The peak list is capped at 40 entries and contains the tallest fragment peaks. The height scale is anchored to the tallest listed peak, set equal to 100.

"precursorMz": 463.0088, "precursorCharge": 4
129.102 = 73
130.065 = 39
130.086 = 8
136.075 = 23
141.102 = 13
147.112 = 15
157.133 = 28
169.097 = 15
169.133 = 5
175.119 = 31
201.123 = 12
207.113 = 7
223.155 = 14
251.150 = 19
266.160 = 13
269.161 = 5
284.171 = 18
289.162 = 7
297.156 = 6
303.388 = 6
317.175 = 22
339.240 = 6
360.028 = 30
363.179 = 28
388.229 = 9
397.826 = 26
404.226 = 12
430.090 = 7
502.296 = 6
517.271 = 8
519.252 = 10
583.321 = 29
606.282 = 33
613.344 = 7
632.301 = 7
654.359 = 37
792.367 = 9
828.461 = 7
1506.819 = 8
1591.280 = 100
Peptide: KPLKPSGSASEIAADIHK, 90%
Modified residues: none
Chemical formula: C81H137N23O26
Error: -2.4 ppm
Bonds covered: 5 of 17
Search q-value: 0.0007
Observed mass: 1848.006 Da
Assigned peaks:
129.102 = 73 <y1-H2O>
130.065 = 39 <unknown>
130.086 = 8 <y1-NH3>
136.075 = 23 <unknown>
141.102 = 13 <unknown>
147.112 = 15 <y1>
157.133 = 28 <unknown>
169.097 = 15 <unknown>
169.133 = 5 <unknown>
175.119 = 31 <unknown>
201.123 = 12 <unknown>
207.113 = 7 <unknown>
223.155 = 14 <unknown>
251.150 = 19 <unknown>
266.160 = 13 <y2-H2O>
269.161 = 5 <unknown>
284.171 = 18 <y2>
289.162 = 7 <unknown>
297.156 = 6 <unknown>
303.388 = 6 <unknown>
317.175 = 22 <unknown>
339.240 = 6 <b3>
360.028 = 30 <unknown>
363.179 = 28 <unknown>
388.229 = 9 <unknown>
397.826 = 26 <unknown>
404.226 = 12 <unknown>
430.090 = 7 <unknown>
502.296 = 6 <unknown>
517.271 = 8 <unknown>
519.252 = 10 <unknown>
583.321 = 29 <y5>
606.282 = 33 <unknown>
613.344 = 7 <unknown>
632.301 = 7 <unknown>
654.359 = 37 <y6>
792.367 = 9 <unknown>
828.461 = 7 <unknown>
1506.819 = 8 <unknown>
1591.280 = 100 <unknown>

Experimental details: The sample is from Schistosoma mansoni. Sample conditions: material: esophageal fragment of adult worm; time: adult, 45 days after mouse infection. Protease for the digest: trypsin. Data acquired on Q Exactive HF.